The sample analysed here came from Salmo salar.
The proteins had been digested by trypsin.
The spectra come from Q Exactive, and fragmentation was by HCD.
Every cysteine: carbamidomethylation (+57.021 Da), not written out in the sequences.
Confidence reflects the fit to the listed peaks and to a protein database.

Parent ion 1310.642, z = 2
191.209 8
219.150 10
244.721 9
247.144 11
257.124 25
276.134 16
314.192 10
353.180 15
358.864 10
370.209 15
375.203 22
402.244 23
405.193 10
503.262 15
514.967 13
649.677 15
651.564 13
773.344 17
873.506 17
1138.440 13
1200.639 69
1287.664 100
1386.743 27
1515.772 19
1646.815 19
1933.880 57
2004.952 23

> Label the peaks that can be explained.
y3 402.24; y7 873.51; y10 1200.64; y11 1287.66; y12 1386.74; y13 1515.77; y14 1646.82; y17 1933.88; y18 2004.95; b2 247.14; b3 375.20; b4 503.26; a2 219.15; internal-QQ 257.12; internal-FQ 276.13; internal-QQL 370.21

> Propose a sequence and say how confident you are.
VFQQLAGDDMEVSPTELMNILNR - 0.99

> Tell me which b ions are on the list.
b2, b3 and b4.

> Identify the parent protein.
Calpain small subunit 1 (LOC106612687, A0A1S3SZ07), residues 52 to 74; number of other genes with the same peptide: 2.